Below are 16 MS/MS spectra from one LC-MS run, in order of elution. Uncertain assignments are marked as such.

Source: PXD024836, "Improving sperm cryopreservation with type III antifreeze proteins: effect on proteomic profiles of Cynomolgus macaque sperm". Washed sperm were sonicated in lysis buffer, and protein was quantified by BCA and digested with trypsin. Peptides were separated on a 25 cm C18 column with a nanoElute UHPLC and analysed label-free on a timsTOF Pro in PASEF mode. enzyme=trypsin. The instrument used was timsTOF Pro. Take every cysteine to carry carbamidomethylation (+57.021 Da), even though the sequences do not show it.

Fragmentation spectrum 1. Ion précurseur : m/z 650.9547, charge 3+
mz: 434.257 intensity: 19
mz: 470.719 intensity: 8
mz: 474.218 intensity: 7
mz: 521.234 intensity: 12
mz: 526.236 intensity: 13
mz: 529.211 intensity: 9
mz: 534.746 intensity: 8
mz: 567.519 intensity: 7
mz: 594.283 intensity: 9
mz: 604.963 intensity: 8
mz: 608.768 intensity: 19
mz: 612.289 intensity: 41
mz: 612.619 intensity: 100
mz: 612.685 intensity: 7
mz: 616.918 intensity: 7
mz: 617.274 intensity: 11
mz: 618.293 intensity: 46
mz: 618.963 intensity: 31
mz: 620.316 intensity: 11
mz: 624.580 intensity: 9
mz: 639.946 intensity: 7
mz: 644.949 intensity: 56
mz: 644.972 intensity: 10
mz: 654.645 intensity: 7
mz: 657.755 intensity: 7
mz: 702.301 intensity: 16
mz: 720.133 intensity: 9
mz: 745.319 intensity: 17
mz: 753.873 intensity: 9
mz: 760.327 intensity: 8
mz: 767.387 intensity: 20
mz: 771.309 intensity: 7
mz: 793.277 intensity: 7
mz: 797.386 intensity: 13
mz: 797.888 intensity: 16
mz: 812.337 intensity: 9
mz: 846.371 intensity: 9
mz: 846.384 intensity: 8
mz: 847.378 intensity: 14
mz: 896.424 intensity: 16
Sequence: QMSQRES[Phospho]KEFADSISK [high]
Modifications: phosphorylation on S7
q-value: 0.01
Measured neutral mass: 1949.842 Da
Fragment matches: 644.949 (parent-H2O^3), 618.293 (parent-H3PO4^3), 767.387 (y7), 434.257 (y4), 896.424 (y8), 797.888 (y14-H3PO4^2 M+1), 797.386 (y14-H3PO4^2), 617.274 (b10-H3PO4^2), 620.316 (y6), 753.873 (y13-H3PO4^2), 760.327 (b6), 846.384 (y14^2), 657.755 (b10-NH3^2)

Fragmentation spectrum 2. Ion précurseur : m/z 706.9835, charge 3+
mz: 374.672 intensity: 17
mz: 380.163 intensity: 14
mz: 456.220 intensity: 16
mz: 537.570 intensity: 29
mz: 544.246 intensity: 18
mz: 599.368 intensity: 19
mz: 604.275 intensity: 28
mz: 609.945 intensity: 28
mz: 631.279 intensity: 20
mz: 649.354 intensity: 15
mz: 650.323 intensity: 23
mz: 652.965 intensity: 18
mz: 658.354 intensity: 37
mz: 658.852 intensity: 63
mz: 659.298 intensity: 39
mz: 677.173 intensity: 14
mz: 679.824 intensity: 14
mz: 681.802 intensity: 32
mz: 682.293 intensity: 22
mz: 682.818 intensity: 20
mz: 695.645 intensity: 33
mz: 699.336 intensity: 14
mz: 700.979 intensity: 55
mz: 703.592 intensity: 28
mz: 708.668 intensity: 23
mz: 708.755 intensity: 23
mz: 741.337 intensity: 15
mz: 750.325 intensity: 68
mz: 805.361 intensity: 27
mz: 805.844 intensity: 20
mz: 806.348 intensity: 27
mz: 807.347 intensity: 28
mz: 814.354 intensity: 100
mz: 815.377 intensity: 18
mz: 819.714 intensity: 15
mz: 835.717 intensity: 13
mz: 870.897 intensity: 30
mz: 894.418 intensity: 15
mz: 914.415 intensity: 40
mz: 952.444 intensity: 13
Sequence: GSFSIQHTYHVDAN[Deamidated]DRDR [low]
Measured neutral mass: 2117.929 Da
Fragment matches: 814.354 (y13^2), 750.325 (y12^2), 700.979 (parent-H2O^3), 914.415 (y15^2), 681.802 (y11^2), 870.897 (y14^2), 609.945 (y15^3), 805.361 (y13-H2O^2), 806.348 (y13-NH3^2 M+1), 631.279 (y10^2), 805.844 (y13-NH3^2), 544.246 (y4-NH3), 741.337 (y12-H2O^2)

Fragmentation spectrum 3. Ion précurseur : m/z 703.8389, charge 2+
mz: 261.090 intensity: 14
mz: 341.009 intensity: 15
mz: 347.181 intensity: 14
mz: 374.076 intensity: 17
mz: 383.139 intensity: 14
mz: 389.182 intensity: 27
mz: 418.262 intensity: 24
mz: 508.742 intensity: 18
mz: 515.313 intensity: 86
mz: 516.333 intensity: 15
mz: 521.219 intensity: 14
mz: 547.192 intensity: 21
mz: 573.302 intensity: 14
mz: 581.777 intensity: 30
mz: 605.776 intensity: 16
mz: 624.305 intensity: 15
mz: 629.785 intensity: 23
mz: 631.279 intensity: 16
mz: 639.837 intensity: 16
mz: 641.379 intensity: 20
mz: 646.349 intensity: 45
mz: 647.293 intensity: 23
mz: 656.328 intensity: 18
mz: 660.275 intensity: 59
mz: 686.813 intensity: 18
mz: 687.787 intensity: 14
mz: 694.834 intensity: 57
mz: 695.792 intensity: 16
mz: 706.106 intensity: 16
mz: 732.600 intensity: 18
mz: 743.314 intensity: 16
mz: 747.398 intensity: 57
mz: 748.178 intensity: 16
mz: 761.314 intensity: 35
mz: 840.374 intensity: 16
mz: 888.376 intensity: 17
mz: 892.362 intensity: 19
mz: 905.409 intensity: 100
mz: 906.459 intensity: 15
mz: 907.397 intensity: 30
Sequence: IM[Oxidation]E[Dehydrated]KCTMPLTGK [low]
Measured neutral mass: 1405.663 Da
Fragment matches: 515.313 (y5), 660.275 (b5), 747.398 (y7), 694.834 (parent-H2O^2), 646.349 (y6), 418.262 (y4), 647.293 (y11^2), 547.192 (M[Oxidation]E[Dehydrated]KC internal), 892.362 (b7), 743.314 (b6-H2O)

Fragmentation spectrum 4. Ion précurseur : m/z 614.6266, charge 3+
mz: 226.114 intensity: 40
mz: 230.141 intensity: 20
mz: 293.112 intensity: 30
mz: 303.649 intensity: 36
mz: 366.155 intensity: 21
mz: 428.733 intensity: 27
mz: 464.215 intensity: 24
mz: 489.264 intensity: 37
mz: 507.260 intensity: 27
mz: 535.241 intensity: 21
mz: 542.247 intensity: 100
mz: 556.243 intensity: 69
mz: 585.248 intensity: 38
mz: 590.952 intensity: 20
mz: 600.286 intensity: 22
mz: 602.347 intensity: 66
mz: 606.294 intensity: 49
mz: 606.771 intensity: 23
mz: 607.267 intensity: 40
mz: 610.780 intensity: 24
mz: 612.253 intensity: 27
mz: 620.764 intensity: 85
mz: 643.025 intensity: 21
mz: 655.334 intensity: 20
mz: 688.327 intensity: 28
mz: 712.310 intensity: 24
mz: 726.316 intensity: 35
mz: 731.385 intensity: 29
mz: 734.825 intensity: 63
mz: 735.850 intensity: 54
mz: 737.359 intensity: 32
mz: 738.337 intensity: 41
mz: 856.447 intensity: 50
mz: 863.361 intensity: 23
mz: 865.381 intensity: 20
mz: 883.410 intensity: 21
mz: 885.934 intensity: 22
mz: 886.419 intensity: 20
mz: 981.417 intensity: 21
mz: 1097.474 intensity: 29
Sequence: AGDKPHMQT[Dehydrated]YEIDLNK [low]
Measured neutral mass: 1840.858 Da
Fragment matches: 620.764 (b11^2), 556.243 (b10^2), 602.347 (y5), 734.825 (b13^2), 735.850 (y12^2), 606.294 (b6), 226.114 (b5-H2O^2), 489.264 (y4), 303.649 (b6^2), 726.316 (b13-NH3^2), 293.112 (YE internal), 731.385 (y6), 612.253 (b11-NH3^2), 885.934 (y15^2), 366.155 (PHM internal), 865.381 (b8), 590.952 (y15^3)

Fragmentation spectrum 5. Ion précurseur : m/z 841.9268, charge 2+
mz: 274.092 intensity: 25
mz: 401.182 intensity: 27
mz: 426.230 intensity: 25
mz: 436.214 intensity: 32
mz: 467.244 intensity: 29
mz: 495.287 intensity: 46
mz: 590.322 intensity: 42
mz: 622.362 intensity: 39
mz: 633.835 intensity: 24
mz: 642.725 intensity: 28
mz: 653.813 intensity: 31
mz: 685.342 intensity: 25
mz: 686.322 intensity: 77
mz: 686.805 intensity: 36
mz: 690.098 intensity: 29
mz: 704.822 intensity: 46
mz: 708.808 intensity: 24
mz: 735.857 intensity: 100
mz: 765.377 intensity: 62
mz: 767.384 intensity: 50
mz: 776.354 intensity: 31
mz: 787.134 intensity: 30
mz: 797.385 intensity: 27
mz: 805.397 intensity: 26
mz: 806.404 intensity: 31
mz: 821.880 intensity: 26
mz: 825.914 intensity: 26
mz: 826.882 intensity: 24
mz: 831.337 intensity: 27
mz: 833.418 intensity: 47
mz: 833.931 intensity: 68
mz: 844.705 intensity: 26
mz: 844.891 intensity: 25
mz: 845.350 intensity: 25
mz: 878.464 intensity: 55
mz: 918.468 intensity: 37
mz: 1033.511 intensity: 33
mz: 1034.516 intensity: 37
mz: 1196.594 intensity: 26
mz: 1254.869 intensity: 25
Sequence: VIVSNHN[Deamidated]LTDTVQNK [moderate]
Measured neutral mass: 1681.839 Da
Fragment matches: 735.857 (y13^2), 686.322 (y12^2), 765.377 (b7), 878.464 (b8), 833.418 (parent-NH3^2), 495.287 (b5-H2O), 1034.516 (y9 M+1), 1033.511 (y9), 805.397 (y7)

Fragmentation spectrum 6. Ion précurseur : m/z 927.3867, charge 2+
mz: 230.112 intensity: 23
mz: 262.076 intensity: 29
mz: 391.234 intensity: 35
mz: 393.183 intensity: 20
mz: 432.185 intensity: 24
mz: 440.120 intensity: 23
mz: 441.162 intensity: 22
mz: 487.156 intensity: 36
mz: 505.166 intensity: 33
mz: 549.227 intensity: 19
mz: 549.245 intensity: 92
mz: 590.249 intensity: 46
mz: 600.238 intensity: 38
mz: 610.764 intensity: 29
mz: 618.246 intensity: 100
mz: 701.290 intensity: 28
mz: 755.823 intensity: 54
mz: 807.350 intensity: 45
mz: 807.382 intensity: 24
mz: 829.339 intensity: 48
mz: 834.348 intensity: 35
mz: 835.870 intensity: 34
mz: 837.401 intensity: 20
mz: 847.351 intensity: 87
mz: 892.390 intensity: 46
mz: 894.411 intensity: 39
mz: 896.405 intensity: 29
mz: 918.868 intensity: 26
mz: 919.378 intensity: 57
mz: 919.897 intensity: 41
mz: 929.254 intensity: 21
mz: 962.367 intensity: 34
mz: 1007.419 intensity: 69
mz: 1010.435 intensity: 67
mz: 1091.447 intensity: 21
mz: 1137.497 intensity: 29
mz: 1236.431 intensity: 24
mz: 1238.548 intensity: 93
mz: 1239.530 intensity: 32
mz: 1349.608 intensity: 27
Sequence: GEGTCITQN[Ammonia-loss]SQQCM[Oxidation]LK [very low]; else GEGTCITQNSQ[Ammonia-loss]QCM[Oxidation]LK [very low]; else GEGTCITQNSQQ[Ammonia-loss]CM[Oxidation]LK [very low]
The peaks do not settle the modification site.
Measured neutral mass: 1852.759 Da
Fragment matches under the best match: 618.246 (b6), 549.245 (y4-H2O), 847.351 (b8), 1007.419 (y8), 829.339 (b8-H2O), 892.390 (y7-H2O), 600.238 (b6-H2O), 487.156 (b5-H2O), 834.348 (y14^2), 505.166 (b5), 701.290 (b7-H2O), 1349.608 (y11), 918.868 (parent-NH3^2), 432.185 (GTCI internal)

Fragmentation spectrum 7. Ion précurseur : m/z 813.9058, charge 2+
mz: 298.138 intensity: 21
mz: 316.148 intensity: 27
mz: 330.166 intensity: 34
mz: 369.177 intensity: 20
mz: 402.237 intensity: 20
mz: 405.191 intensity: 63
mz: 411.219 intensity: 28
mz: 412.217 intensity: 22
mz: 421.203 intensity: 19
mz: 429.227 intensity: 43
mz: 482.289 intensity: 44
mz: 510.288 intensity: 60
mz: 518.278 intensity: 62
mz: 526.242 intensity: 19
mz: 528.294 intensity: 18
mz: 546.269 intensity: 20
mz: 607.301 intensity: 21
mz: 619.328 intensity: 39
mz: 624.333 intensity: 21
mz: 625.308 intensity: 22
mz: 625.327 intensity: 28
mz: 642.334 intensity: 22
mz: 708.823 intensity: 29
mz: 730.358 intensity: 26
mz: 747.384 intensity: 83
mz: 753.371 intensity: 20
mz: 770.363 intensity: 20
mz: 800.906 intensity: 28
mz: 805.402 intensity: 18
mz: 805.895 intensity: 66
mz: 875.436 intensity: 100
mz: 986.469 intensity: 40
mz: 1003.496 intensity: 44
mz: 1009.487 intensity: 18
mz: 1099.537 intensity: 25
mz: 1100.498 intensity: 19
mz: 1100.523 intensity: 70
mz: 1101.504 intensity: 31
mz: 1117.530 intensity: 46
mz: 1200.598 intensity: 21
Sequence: VT[Dehydrated]DLVNQQQTLEEK [very low]; else VTD[Dehydrated]LVNQQQTLEEK [very low]
The peaks do not settle the modification site.
Measured neutral mass: 1625.797 Da
Fragment matches under the best match: 875.436 (y7), 747.384 (y6), 1100.523 (y9-NH3), 405.191 (y3), 518.278 (y4), 510.288 (b5), 1117.530 (y9), 1003.496 (y8), 429.227 (y7-H2O^2), 986.469 (y8-NH3), 619.328 (y5), 411.219 (b4), 730.358 (y6-NH3), 1099.537 (y9-H2O), 607.301 (b6-NH3), 624.333 (b6), 298.138 (b3), 805.402 (parent-NH3^2)

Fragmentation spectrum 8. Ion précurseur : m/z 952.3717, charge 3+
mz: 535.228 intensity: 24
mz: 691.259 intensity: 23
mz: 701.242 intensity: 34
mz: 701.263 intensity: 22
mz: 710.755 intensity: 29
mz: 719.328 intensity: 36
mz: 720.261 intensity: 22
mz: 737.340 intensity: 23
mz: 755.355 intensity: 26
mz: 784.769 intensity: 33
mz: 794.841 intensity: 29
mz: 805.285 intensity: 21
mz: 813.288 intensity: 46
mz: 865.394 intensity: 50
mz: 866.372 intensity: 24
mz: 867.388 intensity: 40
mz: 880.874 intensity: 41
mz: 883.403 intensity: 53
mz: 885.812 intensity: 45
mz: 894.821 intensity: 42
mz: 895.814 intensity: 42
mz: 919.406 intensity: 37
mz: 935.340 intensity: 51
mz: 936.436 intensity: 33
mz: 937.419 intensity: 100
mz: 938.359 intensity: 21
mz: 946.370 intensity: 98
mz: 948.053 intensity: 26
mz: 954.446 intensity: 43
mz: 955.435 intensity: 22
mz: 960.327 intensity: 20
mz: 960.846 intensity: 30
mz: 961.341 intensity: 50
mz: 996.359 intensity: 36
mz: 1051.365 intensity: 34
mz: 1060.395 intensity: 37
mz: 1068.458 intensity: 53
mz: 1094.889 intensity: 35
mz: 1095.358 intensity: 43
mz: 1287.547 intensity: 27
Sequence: unidentified
Measured neutral mass: 2854.093 Da

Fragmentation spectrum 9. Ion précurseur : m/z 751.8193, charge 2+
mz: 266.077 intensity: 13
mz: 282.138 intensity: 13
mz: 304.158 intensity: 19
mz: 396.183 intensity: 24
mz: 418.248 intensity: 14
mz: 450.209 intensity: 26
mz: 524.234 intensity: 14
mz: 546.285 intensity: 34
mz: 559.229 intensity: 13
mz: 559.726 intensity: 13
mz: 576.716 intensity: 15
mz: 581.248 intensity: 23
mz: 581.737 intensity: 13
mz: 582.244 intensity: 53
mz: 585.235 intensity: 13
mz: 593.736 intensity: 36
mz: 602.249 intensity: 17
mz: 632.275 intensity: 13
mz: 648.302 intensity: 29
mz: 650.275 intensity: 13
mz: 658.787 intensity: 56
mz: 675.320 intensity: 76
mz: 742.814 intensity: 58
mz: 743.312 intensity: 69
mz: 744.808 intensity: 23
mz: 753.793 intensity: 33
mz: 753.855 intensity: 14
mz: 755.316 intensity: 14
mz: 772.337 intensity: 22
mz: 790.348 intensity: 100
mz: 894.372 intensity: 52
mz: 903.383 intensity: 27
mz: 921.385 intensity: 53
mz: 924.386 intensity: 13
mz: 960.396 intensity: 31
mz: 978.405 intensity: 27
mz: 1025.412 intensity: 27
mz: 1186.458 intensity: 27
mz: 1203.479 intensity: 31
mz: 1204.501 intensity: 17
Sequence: DAINQ[Ammonia-loss]GMDEELER [low]; else DAIN[Ammonia-loss]QGMDEELER [very low]
The peaks do not settle the modification site.
Measured neutral mass: 1501.624 Da
Fragment matches under the best match: 790.348 (y6), 675.320 (y5), 743.312 (parent-NH3^2), 742.814 (parent-H2O^2), 658.787 (y11^2), 921.385 (y7), 582.244 (b6), 593.736 (y10-NH3^2), 546.285 (y4), 960.396 (y8-H2O), 1203.479 (y10), 1186.458 (y10-NH3), 978.405 (y8), 903.383 (y7-H2O), 396.183 (b4-H2O), 772.337 (y6-H2O), 304.158 (y2), 602.249 (y10^2), 282.138 (b3-H2O), 650.275 (y11-NH3^2)

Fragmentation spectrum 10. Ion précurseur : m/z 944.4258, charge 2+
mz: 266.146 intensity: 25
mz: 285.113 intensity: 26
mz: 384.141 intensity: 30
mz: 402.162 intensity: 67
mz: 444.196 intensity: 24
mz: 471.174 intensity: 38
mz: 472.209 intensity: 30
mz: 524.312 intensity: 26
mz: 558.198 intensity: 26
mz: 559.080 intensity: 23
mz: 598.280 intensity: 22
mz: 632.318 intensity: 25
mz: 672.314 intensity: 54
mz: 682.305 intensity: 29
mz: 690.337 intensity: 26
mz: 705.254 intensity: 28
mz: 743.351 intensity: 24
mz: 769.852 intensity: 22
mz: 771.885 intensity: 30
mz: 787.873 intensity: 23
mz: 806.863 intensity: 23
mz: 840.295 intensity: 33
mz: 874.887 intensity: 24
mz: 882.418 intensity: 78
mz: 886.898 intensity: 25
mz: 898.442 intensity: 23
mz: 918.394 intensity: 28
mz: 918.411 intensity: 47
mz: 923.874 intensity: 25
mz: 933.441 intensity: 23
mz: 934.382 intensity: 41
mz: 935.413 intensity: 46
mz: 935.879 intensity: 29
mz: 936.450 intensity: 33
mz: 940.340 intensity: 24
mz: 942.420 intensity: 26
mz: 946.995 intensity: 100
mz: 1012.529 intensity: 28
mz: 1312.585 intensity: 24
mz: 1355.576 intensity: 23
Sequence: no reliable match
Measured neutral mass: 1886.837 Da

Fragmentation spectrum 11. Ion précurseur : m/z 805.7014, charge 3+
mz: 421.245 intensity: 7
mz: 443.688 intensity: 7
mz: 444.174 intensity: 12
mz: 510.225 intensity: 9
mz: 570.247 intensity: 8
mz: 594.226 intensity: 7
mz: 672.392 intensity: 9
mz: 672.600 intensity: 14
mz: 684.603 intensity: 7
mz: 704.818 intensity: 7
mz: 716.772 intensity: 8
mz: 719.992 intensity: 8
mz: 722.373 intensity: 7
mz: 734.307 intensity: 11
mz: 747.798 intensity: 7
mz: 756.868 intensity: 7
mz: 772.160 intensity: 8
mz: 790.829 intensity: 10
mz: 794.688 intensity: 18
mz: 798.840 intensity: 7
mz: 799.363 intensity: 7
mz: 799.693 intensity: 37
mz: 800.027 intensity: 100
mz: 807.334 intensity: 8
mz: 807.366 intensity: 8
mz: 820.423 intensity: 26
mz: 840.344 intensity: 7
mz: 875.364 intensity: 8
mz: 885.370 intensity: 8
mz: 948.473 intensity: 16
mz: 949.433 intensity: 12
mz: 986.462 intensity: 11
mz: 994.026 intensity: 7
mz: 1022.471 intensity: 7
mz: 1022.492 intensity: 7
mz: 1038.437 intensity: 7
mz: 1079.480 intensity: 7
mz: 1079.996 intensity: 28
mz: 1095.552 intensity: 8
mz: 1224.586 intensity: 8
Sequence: QEN[Deamidated]AVSHHTWEFQTSNPVFR [moderate]; else Q[Deamidated]ENAVSHHTWEFQTSNPVFR [very low]
The peaks do not settle the modification site.
Measured neutral mass: 2414.082 Da
Fragment matches under the best match: 800.027 (parent-NH3^3), 799.693 (parent-H2O^3), 820.423 (y7), 948.473 (y8), 444.174 (b4), 986.462 (y16^2), 734.307 (b12^2), 1095.552 (y9), 1224.586 (y10), 1079.480 (y18^2), 1038.437 (b18-H2O^2), 443.688 (b8-H2O^2), 421.245 (y3), 840.344 (b14-NH3^2)

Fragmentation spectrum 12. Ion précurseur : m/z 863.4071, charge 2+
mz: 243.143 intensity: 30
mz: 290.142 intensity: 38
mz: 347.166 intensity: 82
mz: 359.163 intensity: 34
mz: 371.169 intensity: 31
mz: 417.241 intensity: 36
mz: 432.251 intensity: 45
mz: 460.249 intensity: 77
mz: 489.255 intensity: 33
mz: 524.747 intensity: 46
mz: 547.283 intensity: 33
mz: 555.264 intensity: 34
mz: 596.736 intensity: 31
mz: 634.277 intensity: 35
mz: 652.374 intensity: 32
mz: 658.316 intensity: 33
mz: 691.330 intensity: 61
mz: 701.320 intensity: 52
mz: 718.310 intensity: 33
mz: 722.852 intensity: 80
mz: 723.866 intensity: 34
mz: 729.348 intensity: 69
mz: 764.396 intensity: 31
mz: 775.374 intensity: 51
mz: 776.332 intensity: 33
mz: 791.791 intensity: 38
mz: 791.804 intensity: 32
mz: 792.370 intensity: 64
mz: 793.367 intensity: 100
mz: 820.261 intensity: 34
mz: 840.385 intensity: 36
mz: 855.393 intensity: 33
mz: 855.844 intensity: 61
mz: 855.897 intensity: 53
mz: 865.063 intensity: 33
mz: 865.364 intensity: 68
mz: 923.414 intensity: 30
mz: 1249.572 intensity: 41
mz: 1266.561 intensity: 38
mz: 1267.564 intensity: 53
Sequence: AAFGLSE[Dehydrated]AGFNTACVTK [very low]; else AAFGLSEAGFNTACVT[Dehydrated]K [very low]; else AAFGLSEAGFNT[Dehydrated]ACVTK [very low]
The peaks do not settle the modification site.
Measured neutral mass: 1724.800 Da
Fragment matches under the best match: 793.367 (y7), 347.166 (b4), 460.249 (b5), 729.348 (b8), 792.370 (y15^2), 1267.564 (y12 M+1), 775.374 (y7-H2O), 290.142 (b3), 1266.561 (y12), 547.283 (b6), 658.316 (b7), 923.414 (y8-NH3)

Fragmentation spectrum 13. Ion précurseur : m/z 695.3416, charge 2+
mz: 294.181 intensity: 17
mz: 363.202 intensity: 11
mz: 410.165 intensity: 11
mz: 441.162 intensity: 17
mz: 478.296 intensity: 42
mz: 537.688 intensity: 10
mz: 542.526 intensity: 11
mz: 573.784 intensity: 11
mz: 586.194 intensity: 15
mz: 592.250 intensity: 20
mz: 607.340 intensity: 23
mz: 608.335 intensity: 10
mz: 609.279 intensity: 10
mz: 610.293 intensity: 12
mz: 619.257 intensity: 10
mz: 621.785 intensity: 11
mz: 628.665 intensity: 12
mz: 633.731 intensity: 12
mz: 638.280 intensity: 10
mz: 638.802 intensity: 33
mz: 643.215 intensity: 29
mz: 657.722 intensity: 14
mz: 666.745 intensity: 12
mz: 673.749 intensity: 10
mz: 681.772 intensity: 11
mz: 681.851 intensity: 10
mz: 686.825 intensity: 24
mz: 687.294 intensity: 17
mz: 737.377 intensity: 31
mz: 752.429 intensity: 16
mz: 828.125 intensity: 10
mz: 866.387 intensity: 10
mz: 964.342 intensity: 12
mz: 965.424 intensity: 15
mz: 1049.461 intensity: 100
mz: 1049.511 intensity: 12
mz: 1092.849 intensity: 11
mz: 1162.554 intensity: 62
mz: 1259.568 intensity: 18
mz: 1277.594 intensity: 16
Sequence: INLN[Ammonia-loss]SEEEALFK [moderate]
Measured neutral mass: 1388.669 Da
Fragment matches: 1049.461 (y9), 1162.554 (y10), 478.296 (y4), 638.802 (y11^2), 686.825 (parent-NH3^2), 607.340 (y5), 1259.568 (y11-NH3), 294.181 (y2), 965.424 (b9-H2O)

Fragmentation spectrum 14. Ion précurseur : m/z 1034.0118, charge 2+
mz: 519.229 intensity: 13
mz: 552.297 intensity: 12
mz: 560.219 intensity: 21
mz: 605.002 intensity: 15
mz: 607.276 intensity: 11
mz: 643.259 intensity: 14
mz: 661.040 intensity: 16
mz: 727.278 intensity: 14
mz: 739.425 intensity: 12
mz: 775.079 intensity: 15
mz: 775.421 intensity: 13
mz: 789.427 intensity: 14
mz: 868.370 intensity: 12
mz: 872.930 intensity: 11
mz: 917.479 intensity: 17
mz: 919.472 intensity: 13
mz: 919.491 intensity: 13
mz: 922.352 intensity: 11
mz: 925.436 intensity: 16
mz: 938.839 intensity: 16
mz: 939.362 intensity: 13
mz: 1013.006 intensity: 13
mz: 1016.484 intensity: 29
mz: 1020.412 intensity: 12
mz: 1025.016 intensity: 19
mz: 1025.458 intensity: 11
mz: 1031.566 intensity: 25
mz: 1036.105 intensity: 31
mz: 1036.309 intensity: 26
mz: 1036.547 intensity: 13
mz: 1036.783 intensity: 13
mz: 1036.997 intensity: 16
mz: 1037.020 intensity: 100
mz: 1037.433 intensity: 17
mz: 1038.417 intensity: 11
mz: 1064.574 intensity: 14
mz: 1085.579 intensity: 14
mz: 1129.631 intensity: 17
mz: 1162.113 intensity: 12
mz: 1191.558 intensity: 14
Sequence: TQGGSQTNYVLQTEELVAK picked at isotope +1 [low]
Measured neutral mass: 2066.009 Da (M+1 peak)
Fragment matches: 1025.016 (parent-NH3^2), 917.479 (y8), 1129.631 (y10), 789.427 (y7), 643.259 (b7-NH3)

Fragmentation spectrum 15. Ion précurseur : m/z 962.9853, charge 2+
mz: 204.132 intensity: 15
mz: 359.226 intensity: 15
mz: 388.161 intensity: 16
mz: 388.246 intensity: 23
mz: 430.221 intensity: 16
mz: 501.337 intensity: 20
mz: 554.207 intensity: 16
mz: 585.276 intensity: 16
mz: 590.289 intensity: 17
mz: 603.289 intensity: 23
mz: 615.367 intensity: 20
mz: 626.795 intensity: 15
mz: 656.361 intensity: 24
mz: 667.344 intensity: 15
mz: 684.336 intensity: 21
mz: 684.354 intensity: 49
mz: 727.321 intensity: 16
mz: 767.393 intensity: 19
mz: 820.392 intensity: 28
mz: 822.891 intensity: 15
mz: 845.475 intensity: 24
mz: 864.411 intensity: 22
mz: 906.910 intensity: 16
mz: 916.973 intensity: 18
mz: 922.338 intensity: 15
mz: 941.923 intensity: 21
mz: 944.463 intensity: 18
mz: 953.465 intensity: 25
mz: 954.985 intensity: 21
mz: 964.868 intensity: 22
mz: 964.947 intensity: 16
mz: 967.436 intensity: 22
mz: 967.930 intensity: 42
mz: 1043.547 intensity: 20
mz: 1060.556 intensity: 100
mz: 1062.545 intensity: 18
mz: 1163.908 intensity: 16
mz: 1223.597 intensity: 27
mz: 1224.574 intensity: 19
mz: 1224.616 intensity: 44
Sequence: VVSQ[Deamidated]SSIYSQTENLIAGK [very low]; else VVSQSSIYSQ[Deamidated]TENLIAGK [very low]
The peaks do not settle the modification site.
Measured neutral mass: 1923.956 Da
Fragment matches under the best match: 1060.556 (y10), 684.354 (b7-H2O), 845.475 (y8), 501.337 (y5), 1043.547 (y10-NH3), 204.132 (y2)

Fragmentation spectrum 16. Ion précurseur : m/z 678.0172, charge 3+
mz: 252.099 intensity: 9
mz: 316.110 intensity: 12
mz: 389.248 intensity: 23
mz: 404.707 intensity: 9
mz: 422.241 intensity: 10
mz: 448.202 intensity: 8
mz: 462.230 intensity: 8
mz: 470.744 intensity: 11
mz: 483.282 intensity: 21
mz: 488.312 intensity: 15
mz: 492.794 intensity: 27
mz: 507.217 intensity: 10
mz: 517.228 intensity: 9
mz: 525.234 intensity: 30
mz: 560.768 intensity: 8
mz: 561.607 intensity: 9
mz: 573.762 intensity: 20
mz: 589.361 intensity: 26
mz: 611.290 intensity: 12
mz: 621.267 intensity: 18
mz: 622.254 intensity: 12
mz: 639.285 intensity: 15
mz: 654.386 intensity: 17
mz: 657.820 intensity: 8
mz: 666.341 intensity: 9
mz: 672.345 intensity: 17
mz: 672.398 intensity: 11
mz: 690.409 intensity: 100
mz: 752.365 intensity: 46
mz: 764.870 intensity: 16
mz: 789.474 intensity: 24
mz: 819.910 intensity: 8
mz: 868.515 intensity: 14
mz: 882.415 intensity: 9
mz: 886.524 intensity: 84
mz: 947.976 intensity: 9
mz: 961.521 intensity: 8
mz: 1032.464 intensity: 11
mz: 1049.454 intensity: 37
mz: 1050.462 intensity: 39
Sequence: CDLHLLEE[Dehydrated]GPPVTTVLTR [low]; else CDLHLLE[Dehydrated]EGPPVTTVLTR [low]
The peaks do not settle the modification site.
Measured neutral mass: 2031.030 Da
Fragment matches under the best match: 690.409 (y6), 886.524 (y8), 752.365 (b6), 1050.462 (b9 M+1), 1049.454 (b9), 525.234 (b9^2), 589.361 (y5), 789.474 (y7), 389.248 (y3), 483.282 (y9-H2O^2), 573.762 (b10^2), 621.267 (b5-H2O), 672.345 (parent-NH3^3), 639.285 (b5), 488.312 (y4), 868.515 (y8-H2O), 611.290 (a5), 672.398 (y6-H2O)